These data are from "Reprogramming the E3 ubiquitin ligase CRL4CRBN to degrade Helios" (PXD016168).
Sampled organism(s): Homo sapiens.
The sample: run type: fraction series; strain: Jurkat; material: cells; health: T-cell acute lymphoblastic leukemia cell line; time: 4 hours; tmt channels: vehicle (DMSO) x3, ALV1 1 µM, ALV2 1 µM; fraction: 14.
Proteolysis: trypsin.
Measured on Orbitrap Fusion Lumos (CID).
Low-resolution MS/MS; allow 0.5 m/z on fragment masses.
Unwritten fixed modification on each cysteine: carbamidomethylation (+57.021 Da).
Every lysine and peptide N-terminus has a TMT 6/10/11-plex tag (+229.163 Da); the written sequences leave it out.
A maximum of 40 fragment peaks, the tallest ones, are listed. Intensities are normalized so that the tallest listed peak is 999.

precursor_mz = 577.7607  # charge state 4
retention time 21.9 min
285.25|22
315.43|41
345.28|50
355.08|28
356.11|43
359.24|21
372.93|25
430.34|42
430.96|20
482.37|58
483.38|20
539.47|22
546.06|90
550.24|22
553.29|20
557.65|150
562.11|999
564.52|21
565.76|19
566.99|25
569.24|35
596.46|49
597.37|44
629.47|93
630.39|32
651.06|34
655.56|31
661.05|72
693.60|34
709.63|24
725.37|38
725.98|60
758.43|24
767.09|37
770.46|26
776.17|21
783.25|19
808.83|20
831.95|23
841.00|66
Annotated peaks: 345.28: y3+, 482.37: y4+, 629.47: y5+, 758.43: y6+, 709.63: y12++, 359.24: b1+, 596.46: b8++, 725.37: b10++, 483.38: y4+ 13C, 630.39: y5+ 13C
Leading candidate: ETHM[Oxidation]M[Oxidation]GNEEETEFHGLR
Confidence: high
Modified residues: oxidation on M4 and oxidation on M5; Elemental formula: C92[13C]4H147N26[15N]O35S2; Error: +1.6 ppm; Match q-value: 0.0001; Source protein: Ribosomal oxygenase 2 (RIOX2, Q8IUF8); Location: 402-418; Species: Homo sapiens; Measured neutral mass: 2307.014 Da; Residues whose order the peaks leave open: T2-M5, G6-E8, G15-R17